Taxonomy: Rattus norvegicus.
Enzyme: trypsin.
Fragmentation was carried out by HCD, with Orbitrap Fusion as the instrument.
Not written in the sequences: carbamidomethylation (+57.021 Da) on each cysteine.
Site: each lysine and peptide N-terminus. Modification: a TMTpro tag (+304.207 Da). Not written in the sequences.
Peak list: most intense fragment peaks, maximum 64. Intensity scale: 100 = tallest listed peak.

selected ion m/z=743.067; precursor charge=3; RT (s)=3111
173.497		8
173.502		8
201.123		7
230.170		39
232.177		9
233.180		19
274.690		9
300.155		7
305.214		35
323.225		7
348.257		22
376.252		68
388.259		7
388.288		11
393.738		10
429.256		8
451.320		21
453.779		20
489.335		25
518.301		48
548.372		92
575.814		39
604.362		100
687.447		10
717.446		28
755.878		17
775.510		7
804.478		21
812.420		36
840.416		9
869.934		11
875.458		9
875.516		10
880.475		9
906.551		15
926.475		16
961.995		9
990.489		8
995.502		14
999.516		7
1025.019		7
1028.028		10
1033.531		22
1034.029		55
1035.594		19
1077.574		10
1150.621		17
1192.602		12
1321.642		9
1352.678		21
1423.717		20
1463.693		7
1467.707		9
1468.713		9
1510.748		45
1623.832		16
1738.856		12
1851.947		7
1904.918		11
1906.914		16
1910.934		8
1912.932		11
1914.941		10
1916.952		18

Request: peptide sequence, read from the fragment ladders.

Precursor m/z = 743.067, charge = 3+, neutral mass = 2226.179 Da.

y series (read from the C-terminus; start 19.018, water plus a proton):
y1 451.320: +432.302 = K(+304.21)
y2 548.372: +97.052 = P
y4 775.510: +227.138 = tentatively A + R, or L/I + N, or Q + V, order unknown
y5 906.551: +131.041 = M
y6 1035.594: +129.043 = E
y7 1150.621: +115.027 = D
y9 1352.678: +202.057 = tentatively D + S, order unknown
y10 1423.717: +71.039 = A
y11 1510.748: +87.031 = S
y12 1623.832: +113.084 = L/I
y13 1738.856: +115.024 = D
y14 1851.947: +113.091 = L/I
Going from the last y ion to the whole peptide (MH+): 375.24 = A with the terminal +304.21

b series (read from the N-terminus; start 1.007, a proton):
b1 376.252: +375.245 = A with the terminal +304.21
b2 489.335: +113.083 = L/I
b3 604.362: +115.027 = D
b4 717.446: +113.084 = L/I
b5 804.478: +87.032 = S
b6 875.516: +71.038 = A
b8 1077.574: +202.058 = tentatively A + M, or D + S, order unknown
b9 1192.602: +115.028 = D
b10 1321.642: +129.040 = E

Combined: ALDLSA[gap 202.058]DEM[gap 227.138]PK. These steps give only the mass of each gap. Each L may be isoleucine.

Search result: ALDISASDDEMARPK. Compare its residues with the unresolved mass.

- SD: calculated 202.059, observed 202.058
- AR: calculated 227.138, observed 227.138
Whole peptide: calculated 2226.181 Da, measured 2226.179.

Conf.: almost certain, 99%
Fragment assignments: y(1) = 451.320; y(2) = 548.372; y(2)(2+) = 274.690; y(4) = 775.510; y(4)(2+) = 388.259; y(5) = 906.551; y(5)(2+) = 453.779; y(6) = 1035.594; y(6)(2+) = 518.301; y(7) = 1150.621; y(7)(2+) = 575.814; y(9) = 1352.678; y(10) = 1423.717; y(11) = 1510.748; y(11)(2+) = 755.878; y(12) = 1623.832; y(12)(2+) = 812.420; y(13) = 1738.856; y(13)(2+) = 869.934; y(14) = 1851.947; y(14)(2+) = 926.475; b(1) = 376.252; b(2) = 489.335; b(3) = 604.362; b(4) = 717.446; b(5) = 804.478; b(6) = 875.516; b(8) = 1077.574; b(9) = 1192.602; b(10) = 1321.642; b(13)(2+) = 840.416; y(3)-17 = 687.447; a(1) = 348.257; int IS = 201.123; whole tag = 305.214